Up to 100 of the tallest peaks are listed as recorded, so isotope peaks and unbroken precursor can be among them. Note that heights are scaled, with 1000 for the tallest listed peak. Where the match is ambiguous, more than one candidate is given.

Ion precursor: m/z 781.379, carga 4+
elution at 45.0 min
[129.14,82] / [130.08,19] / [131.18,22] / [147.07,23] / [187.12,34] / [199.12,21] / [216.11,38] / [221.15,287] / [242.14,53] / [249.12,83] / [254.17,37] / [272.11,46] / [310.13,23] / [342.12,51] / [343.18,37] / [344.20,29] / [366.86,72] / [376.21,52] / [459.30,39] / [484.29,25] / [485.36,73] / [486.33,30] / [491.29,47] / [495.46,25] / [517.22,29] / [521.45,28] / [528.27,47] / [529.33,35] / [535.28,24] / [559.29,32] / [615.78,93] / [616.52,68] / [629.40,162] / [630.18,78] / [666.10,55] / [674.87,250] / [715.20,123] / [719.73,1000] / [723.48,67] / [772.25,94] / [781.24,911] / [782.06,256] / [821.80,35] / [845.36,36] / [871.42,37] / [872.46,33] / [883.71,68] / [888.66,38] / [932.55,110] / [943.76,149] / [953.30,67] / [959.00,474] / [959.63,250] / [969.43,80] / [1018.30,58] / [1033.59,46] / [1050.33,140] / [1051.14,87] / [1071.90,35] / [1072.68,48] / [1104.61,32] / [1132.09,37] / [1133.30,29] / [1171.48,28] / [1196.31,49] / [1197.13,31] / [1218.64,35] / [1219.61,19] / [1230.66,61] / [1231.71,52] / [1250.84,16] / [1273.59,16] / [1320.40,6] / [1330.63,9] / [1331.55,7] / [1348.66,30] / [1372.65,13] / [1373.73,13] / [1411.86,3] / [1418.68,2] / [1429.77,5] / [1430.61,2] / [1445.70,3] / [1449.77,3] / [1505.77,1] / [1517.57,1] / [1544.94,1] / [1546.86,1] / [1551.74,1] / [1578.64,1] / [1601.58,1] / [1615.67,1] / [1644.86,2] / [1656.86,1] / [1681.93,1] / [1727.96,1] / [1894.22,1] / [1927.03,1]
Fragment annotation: y4 = 376.21, y5 +D = 491.29, y6^2 +K = 310.13, y12 = 1230.66, y12^2 = 615.78, y14 +SK = 1445.70, y14^2 = 723.48, y18^2 = 943.76, y18^3 = 629.40, y21^2 +EFT = 1132.09, y27^3 = 959.00, b2 +TF = 249.12, b9^2 = 495.46, b20-H2O^2 = 1072.68, a2 = 221.15
Possible identities: {"TFPEDAAKEFTPDEVSKPTANDIKDGGSR": "99%"}
Cleavages seen: 9 of 28
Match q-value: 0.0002
Species: Mus musculus
Precursor neutral mass: 3121.487 Da
Order not fixed by the main ion series: T1-F2, P3-K8, F10-T11, P12-V15, S16-K17, P18-I23, G26-R29

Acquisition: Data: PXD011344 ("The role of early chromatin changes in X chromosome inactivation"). Sample from Mus musculus. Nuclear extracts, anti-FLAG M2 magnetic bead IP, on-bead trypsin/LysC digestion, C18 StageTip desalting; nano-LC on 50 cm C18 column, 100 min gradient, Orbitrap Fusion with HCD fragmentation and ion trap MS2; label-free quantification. Cleaved with trypsin. For these measurements the instrument was Orbitrap Fusion and fragmentation was done by HCD. Fragment tolerance: 0.5 m/z.